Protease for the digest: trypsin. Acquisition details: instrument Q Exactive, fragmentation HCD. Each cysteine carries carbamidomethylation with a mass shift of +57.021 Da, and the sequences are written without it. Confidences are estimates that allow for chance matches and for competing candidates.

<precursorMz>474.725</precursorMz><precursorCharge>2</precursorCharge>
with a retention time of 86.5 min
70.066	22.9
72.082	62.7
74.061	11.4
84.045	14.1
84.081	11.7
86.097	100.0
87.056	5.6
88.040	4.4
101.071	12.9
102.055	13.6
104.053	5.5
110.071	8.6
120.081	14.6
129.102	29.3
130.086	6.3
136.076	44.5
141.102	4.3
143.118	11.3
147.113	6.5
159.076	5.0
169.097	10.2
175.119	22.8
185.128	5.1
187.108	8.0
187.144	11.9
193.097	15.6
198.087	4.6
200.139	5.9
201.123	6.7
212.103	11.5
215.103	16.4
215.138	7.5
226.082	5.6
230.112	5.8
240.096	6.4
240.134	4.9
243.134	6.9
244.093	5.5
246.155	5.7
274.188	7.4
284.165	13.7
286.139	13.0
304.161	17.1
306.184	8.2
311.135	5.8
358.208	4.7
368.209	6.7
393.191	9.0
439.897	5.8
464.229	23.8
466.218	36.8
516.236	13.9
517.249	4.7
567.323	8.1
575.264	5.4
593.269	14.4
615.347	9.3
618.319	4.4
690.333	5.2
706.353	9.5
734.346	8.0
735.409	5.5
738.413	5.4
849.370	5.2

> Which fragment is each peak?
mz,ion
175.119,y1 +R
304.161,y2 +E
516.236,y4 +PD
734.346,y6 +AF
849.370,y7 +D
215.103,b2 +VD
286.139,b3 +A
187.108,a2
70.066,immonium P
72.082,immonium V
84.045,immonium E-H2O
88.040,immonium D
102.055,immonium E
120.081,immonium F

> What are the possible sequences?
- VDAFPDER (prob. 0.99)